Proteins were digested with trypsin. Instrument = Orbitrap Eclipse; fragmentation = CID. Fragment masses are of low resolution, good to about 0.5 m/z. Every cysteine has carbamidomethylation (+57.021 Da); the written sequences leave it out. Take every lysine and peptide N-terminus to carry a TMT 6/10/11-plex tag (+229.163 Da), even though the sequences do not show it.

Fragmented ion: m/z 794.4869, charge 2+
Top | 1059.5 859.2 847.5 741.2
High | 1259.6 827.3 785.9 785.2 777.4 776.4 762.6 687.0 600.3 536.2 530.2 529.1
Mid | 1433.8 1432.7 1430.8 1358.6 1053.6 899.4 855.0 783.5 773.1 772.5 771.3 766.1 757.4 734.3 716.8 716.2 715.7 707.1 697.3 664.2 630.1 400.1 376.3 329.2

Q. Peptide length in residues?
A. 8 residues.

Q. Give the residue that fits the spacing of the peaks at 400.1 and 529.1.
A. Delta = 129.0; match: glutamate (E) (residue mass 129.0).

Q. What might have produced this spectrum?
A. VAEPDNKK (confidence 98%)

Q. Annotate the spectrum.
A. b1 (329.2); y1 (376.3); b2 (400.1); b3 (529.1); b5 (741.2); precursor-H2O++ (785.2); y3 (847.5); y5 (1059.5); y7 (1259.6)